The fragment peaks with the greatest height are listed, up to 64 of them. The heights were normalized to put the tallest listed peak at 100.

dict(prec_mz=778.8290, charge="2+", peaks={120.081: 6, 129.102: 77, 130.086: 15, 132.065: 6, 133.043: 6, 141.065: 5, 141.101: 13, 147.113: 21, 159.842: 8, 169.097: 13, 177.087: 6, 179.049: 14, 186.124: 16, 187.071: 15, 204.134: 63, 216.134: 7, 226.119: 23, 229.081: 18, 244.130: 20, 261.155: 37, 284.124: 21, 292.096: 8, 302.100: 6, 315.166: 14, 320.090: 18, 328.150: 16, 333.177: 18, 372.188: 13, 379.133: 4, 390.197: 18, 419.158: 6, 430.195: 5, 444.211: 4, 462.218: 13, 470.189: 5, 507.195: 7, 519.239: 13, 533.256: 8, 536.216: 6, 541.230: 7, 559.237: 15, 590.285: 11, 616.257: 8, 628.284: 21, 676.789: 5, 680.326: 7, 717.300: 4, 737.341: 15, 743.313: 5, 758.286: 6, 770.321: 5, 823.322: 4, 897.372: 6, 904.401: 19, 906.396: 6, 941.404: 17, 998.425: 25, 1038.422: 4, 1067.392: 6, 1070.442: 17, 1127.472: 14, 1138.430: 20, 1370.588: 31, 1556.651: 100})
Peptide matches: {"ADDKETC[Carbamidomethyl]FAE[Carbamidomethyl]EGK": "25%", "ADDKETC[Carbamidomethyl]FAEE[Carbamidomethyl]GK": "15%", "ADDKE[Carbamidomethyl]TC[Carbamidomethyl]FAEEGK": "15%", "ADDK[Carbamidomethyl]ETC[Carbamidomethyl]FAEEGK": "10%"}
Too few site-determining ions to place the modification firmly.
Annotation for the first candidate: y_1 +K = 147.113, y_2 +G = 204.134, y_3 +E = 333.177, y_4 +E[Carbamidomethyl] = 519.239, y_5 +A = 590.285, y_6 +F = 737.341, y_7 +C[Carbamidomethyl] = 897.372, y_8 +T = 998.425, y_9 +E = 1127.472, y_10++ +K = 628.284, y_11 +D = 1370.588, y_12++ +D = 743.313, b_2 +AD = 187.071, b_3 +D = 302.100, b_4 +K = 430.195, b_5 +E = 559.237, b_9 = 1038.422, y_1-H2O = 129.102, y_1-NH3 = 130.086, y_2-H2O = 186.124, y_3-H2O = 315.166, y_11-H2O++ = 676.789, b_5-H2O = 541.230, parent-NH3++ = 770.321, parent = 1556.651, immonium F = 120.081, immonium C(cam) = 133.043

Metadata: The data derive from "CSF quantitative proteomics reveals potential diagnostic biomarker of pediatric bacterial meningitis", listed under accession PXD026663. The biological source of the sample is Homo sapiens. Label-free proteomics of cerebrospinal fluid from children with bacterial meningitis, viral meningitis and non-infected hospital controls. The aim is to find proteins that distinguish bacterial meningitis from the other groups as diagnostic biomarkers. Conditions of this sample: material: cerebrospinal fluid. Enzyme: trypsin. Note that the instrument was Q Exactive. Fragment peaks have been charge-reduced to 1+ wherever their charge could be determined.